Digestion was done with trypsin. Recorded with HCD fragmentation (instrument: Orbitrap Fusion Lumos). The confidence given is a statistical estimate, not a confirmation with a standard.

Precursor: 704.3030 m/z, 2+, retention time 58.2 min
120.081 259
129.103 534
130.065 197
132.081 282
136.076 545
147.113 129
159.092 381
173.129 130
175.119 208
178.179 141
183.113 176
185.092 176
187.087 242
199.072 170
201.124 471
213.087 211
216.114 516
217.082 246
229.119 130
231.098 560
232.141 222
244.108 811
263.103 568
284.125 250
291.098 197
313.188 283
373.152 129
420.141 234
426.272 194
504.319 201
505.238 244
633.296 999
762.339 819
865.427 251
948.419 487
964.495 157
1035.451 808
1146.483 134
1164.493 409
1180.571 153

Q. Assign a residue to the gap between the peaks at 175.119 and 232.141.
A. Observed 57.022, residue mass 57.021, matched to glycine (G).

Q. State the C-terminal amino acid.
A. Arginine (R)

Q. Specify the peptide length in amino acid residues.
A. The peptide has 13 residues.

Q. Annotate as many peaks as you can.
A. 175.119 is y1 +R; 232.141 is y2 +G; 505.238 is y5 +SGE; 633.296 is y7 +GA; 762.339 is y8 +E; 948.419 is y9 +W; 1035.451 is y10 +S; 1164.493 is y11 +E; 244.108 is b2 +GW; 373.152 is b3 +E; 1146.483 is y11-H2O; 216.114 is a2; 199.072 is int(ES-H2O); 217.082 is int(ES); 159.092 is imm. W

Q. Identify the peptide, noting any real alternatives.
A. GWESWEGASGEGR - 0.99